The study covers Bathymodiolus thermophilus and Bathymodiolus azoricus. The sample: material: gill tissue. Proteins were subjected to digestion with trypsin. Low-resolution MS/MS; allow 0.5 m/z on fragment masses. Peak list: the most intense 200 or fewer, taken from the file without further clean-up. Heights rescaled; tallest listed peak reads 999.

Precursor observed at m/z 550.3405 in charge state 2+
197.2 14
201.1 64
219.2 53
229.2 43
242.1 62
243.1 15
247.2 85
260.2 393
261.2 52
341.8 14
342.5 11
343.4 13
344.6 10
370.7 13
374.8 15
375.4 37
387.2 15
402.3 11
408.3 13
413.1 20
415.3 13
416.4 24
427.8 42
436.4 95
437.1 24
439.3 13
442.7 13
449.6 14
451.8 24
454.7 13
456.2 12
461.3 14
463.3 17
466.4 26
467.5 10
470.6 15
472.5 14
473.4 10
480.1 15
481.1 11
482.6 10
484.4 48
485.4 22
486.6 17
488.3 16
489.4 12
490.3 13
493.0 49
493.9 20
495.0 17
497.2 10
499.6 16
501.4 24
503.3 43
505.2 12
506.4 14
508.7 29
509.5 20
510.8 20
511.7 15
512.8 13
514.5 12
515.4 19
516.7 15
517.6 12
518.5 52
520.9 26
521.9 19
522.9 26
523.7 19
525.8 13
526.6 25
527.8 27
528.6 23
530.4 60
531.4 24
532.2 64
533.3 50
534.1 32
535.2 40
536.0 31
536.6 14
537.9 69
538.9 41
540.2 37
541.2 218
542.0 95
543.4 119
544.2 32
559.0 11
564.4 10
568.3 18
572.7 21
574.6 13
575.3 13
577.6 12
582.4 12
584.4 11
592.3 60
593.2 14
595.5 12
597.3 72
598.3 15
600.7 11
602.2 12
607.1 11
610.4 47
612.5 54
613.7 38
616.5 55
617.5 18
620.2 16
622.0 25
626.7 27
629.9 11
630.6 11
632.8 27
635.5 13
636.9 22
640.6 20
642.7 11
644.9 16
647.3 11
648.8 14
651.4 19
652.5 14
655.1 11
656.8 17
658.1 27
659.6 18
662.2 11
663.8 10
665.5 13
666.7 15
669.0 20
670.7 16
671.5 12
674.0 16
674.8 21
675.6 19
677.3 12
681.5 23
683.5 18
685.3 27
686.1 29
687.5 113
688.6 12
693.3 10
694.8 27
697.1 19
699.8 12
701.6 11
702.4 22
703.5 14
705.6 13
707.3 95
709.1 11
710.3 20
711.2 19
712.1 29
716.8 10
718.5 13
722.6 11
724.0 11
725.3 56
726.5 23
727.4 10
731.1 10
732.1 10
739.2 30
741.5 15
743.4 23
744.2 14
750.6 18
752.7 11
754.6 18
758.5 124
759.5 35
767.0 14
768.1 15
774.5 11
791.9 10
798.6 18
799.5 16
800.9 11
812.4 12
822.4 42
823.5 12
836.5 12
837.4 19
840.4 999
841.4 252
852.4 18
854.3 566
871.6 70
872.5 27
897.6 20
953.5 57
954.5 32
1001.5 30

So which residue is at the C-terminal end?
Lysine, symbol K.

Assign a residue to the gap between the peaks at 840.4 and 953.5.
The distance between the peaks is 113.1, which fits the residue mass of leucine or isoleucine (L/I), 113.1.

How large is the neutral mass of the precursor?
1098.666 Da, found by subtracting 1.00728 from the m/z and multiplying the difference by 2.

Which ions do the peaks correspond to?
y2+ +IK (260.2), y4+ +KD (503.3), y5+ +L (616.5), y6+ +A (687.5), y7+ +A (758.5), y8+ +L (871.6), y8++ (436.4), b2+ +DI (229.2), b6+ (597.3), b8+ +KD (840.4), b9+ +I (953.5), y2-H2O+ (242.1), b7-H2O+ (707.3), b8-H2O+ (822.4), a2+ (201.1), p-H2O++ (541.2), b6+ iso1 (598.3), y5+ iso1 (617.5), y6+ iso1 (688.6), y7+ iso1 (759.5), b8-H2O+ iso1 (823.5), b8+ iso1 (841.4), y8+ iso1 (872.5), b9+ iso1 (954.5)

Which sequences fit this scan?
DILAALKDIK (almost certain)

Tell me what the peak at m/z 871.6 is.
The ion at m/z 871.6 is y8+, corresponding to the last 8 residues (LAALKDIK), charge 1+.